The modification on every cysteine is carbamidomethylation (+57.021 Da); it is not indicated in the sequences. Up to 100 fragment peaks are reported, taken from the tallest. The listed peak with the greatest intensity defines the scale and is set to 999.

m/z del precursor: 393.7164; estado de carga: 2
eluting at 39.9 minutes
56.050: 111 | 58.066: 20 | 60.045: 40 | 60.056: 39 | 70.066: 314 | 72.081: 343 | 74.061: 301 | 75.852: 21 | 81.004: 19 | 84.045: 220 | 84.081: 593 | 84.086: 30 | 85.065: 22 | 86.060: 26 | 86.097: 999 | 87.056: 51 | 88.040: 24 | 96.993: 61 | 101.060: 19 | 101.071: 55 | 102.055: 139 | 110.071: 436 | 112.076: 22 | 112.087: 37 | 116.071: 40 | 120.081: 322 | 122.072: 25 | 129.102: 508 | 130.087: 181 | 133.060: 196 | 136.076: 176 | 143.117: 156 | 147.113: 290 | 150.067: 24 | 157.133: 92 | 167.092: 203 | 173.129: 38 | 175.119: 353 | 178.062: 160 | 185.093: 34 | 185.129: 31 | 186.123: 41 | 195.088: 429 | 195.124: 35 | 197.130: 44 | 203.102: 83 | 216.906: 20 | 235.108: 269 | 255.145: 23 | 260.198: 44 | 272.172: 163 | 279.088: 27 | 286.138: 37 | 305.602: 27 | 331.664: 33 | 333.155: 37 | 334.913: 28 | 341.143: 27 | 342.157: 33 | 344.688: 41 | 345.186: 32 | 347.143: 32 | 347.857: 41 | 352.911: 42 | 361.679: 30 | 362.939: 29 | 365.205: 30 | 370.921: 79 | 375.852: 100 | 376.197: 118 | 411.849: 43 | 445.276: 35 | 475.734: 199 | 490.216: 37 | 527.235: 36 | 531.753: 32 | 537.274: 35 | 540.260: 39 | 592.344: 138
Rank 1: GHFANLK
Conf.: 90%
Also possible: none close
Modifications: none | Formula: C36H55N11O9 | Theoretical neutral mass: 785.4184 Da | Precursor error: -0.2 ppm | Share of listed intensity explained: 47% | Protein's organism: Mus musculus
Ion assignments: immonium L/I 86.097; immonium K-NH3 84.081; y1-H2O 129.102; immonium H 110.071; b2 195.088; immonium F 120.081; y1 147.113; a2 167.092; y1-NH3 130.087; y5 592.344; immonium N 87.056; y2 260.198; int(FAN) 333.155; b5 527.235; y4 445.276; b3 342.157; y6²⁺ 365.205

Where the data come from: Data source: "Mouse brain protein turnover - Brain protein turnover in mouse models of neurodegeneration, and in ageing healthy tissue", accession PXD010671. Taxonomy: Mus musculus. Experimental condition: medium: heavy lysine (13C6-lysine) diet. Proteins were digested with trypsin. The spectra come from Q Exactive, and fragmentation was by HCD.